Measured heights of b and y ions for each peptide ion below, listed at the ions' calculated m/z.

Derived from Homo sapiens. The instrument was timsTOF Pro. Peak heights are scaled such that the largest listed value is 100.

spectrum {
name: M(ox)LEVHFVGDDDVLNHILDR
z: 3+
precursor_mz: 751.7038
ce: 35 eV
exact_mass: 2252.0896
Peak m/z & RA [%] & annotation \\
261.127 & 38 & b2 \\
290.146 & 19 & y2 \\
327.190 & 44 & y5^2+ \\
384.212 & 44 & y6^2+ \\
390.169 & 78 & b3 \\
403.230 & 100 & y3 \\
440.754 & 33 & y7^2+ \\
489.238 & 58 & b4 \\
490.288 & 100 & y8^2+ \\
516.314 & 82 & y4 \\
547.801 & 36 & y9^2+ \\
580.258 & 32 & b10^2+ \\
605.315 & 40 & y10^2+ \\
626.297 & 42 & b5 \\
637.772 & 47 & b11^2+ \\
653.373 & 24 & y5 \\
662.828 & 33 & y11^2+ \\
687.306 & 46 & b12^2+ \\
691.339 & 71 & y12^2+ \\
740.873 & 76 & y13^2+ \\
767.416 & 54 & y6 \\
773.365 & 11 & b6 \\
800.869 & 33 & b14^2+ \\
814.407 & 49 & y14^2+ \\
869.399 & 6 & b15^2+ \\
872.433 & 25 & b7 \\
880.500 & 70 & y7 \\
882.937 & 47 & y15^2+ \\
925.941 & 14 & b16^2+ \\
932.471 & 60 & y16^2+ \\
979.568 & 29 & y8 \\
982.483 & 19 & b17^2+ \\
996.992 & 21 & y17^2+ \\
1039.996 & 22 & b18^2+ \\
1044.482 & 18 & b9 \\
1159.509 & 23 & b10 \\
1209.622 & 16 & y10 \\
1274.536 & 42 & b11 \\
1373.604 & 18 & b12 \\
1381.671 & 11 & y12 \\
1600.731 & 15 & b14 \\
}

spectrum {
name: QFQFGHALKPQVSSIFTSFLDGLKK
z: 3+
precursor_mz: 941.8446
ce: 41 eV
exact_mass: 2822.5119
Peak m/z & RA [%] & annotation \\
275.208 & 27 & y2 \\
276.134 & 61 & b2 \\
404.193 & 52 & b3 \\
445.313 & 41 & y4 \\
465.235 & 76 & b8^2+ \\
551.261 & 52 & b4 \\
560.340 & 35 & y5 \\
608.283 & 38 & b5 \\
641.838 & 34 & b11^2+ \\
673.424 & 20 & y6 \\
678.382 & 63 & y12^2+ \\
691.372 & 100 & b12^2+ \\
745.342 & 51 & b6 \\
778.404 & 69 & b14^2+ \\
816.379 & 10 & b7 \\
820.493 & 48 & y7 \\
834.946 & 45 & b15^2+ \\
835.462 & 54 & y15^2+ \\
883.988 & 87 & y16^2+ \\
907.525 & 61 & y8 \\
929.463 & 62 & b8 \\
948.035 & 27 & y17^2+ \\
959.005 & 73 & b17^2+ \\
1004.578 & 67 & y18^2+ \\
1008.572 & 25 & y9 \\
1040.096 & 42 & y19^2+ \\
1057.558 & 53 & b9 \\
1108.625 & 9 & y20^2+ \\
1137.136 & 58 & y21^2+ \\
1155.641 & 31 & y10 \\
1210.670 & 54 & y22^2+ \\
1218.621 & 63 & b22^2+ \\
1268.725 & 20 & y11 \\
1355.757 & 23 & y12 \\
}

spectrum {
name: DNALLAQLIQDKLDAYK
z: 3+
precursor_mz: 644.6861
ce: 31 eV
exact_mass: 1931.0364
Peak m/z & RA [%] & annotation \\
230.077 & 100 & b2 \\
301.114 & 56 & b3 \\
310.176 & 30 & y2 \\
381.213 & 31 & y3 \\
414.198 & 40 & b4 \\
496.240 & 53 & y4 \\
547.298 & 47 & y9^2+ \\
603.840 & 25 & y10^2+ \\
609.324 & 23 & y5 \\
667.869 & 41 & y11^2+ \\
703.388 & 28 & y12^2+ \\
726.378 & 15 & b7 \\
737.419 & 26 & y6 \\
759.930 & 48 & y13^2+ \\
776.422 & 8 & b14^2+ \\
816.472 & 49 & y14^2+ \\
839.462 & 15 & b8 \\
851.991 & 65 & y15^2+ \\
852.446 & 24 & y7 \\
980.505 & 24 & y8 \\
1093.589 & 6 & y9 \\
1206.673 & 27 & y10 \\
}

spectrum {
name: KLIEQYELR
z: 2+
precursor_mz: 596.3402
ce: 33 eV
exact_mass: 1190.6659
Peak m/z & RA [%] & annotation \\
242.186 & 36 & b2 \\
288.203 & 65 & y2 \\
355.270 & 42 & b3 \\
417.246 & 7 & y3 \\
484.313 & 51 & b4 \\
580.309 & 100 & y4 \\
708.367 & 87 & y5 \\
775.435 & 6 & b6 \\
837.410 & 62 & y6 \\
904.477 & 6 & b7 \\
950.494 & 99 & y7 \\
1063.578 & 86 & y8 \\
}

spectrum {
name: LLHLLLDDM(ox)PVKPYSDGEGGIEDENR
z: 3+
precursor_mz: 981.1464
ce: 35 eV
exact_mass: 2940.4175
Peak m/z & RA [%] & annotation \\
364.234 & 63 & b3 \\
418.204 & 59 & y3 \\
477.318 & 58 & b4 \\
533.231 & 44 & y4 \\
538.236 & 75 & y10^2+ \\
590.402 & 48 & b5 \\
702.900 & 40 & b12^2+ \\
703.487 & 23 & b6 \\
720.797 & 81 & y13^2+ \\
769.324 & 100 & y14^2+ \\
832.380 & 59 & y7 \\
931.432 & 69 & y17^2+ \\
933.540 & 42 & b8 \\
933.987 & 70 & b16^2+ \\
1004.949 & 44 & y18^2+ \\
1062.463 & 10 & y19^2+ \\
1075.465 & 11 & y10 \\
1080.576 & 43 & b9 \\
1119.976 & 45 & y20^2+ \\
1176.518 & 86 & y21^2+ \\
1205.104 & 44 & b22^2+ \\
1233.060 & 31 & y22^2+ \\
1276.697 & 41 & b11 \\
1277.524 & 33 & y12 \\
1289.603 & 50 & y23^2+ \\
}

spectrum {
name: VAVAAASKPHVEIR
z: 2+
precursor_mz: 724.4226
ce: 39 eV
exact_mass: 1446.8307
Peak m/z & RA [%] & annotation \\
270.181 & 11 & b3 \\
288.203 & 24 & y2 \\
341.218 & 15 & b4 \\
412.255 & 21 & b5 \\
417.246 & 13 & y3 \\
483.293 & 23 & b6 \\
516.314 & 10 & y4 \\
570.325 & 6 & b7 \\
653.373 & 7 & y5 \\
698.420 & 4 & b8 \\
750.426 & 100 & y6 \\
795.472 & 4 & b9 \\
878.521 & 9 & y7 \\
932.531 & 4 & b10 \\
965.553 & 21 & y8 \\
1031.600 & 2 & b11 \\
1036.590 & 19 & y9 \\
1107.627 & 11 & y10 \\
1160.642 & 4 & b12 \\
1178.664 & 11 & y11 \\
1273.726 & 2 & b13 \\
1277.732 & 2 & y12 \\
1348.770 & 2 & y13 \\
}

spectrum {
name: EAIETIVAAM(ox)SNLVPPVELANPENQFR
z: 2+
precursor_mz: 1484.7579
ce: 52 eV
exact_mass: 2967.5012
Peak m/z & RA [%] & annotation \\
322.187 & 100 & y2 \\
450.246 & 68 & y3 \\
657.345 & 61 & b6 \\
756.414 & 35 & b7 \\
790.384 & 40 & y6 \\
827.451 & 25 & b8 \\
898.488 & 23 & b9 \\
904.427 & 50 & y7 \\
975.464 & 48 & y8 \\
1045.523 & 69 & b10 \\
1088.548 & 42 & y9 \\
1217.591 & 33 & y10 \\
1246.598 & 25 & b12 \\
1359.682 & 28 & b13 \\
1458.751 & 56 & b14 \\
1510.765 & 24 & y13 \\
1609.833 & 36 & y14 \\
}